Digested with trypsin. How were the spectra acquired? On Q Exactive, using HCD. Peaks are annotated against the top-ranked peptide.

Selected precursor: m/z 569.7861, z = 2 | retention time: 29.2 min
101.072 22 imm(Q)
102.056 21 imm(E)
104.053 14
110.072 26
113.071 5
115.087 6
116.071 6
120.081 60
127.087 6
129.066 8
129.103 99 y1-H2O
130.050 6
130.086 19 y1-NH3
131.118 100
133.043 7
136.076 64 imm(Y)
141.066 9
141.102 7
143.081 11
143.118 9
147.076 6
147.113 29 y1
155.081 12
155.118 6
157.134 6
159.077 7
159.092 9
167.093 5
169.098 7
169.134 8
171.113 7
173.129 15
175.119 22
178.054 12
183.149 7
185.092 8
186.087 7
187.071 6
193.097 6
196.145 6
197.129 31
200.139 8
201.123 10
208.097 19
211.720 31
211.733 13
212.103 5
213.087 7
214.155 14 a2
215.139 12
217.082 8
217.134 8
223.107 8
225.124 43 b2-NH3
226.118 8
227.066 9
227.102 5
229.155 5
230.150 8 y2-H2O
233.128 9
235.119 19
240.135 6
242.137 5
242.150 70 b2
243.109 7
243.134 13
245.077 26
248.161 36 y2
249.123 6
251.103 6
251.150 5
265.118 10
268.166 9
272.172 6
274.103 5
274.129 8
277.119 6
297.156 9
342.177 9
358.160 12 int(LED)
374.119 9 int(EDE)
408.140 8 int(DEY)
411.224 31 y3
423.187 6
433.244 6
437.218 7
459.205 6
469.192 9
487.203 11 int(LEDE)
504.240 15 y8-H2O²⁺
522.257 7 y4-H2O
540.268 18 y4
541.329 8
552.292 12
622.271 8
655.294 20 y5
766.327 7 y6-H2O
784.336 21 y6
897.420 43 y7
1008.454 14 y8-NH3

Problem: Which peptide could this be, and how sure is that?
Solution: LQLEDEYTK
Conf.: 99%

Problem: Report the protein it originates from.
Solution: Paramyosin (A0A1I8I3Y4), residues 1553 to 1561; it is shared, with other genes numbering 2.

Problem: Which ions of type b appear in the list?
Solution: b2.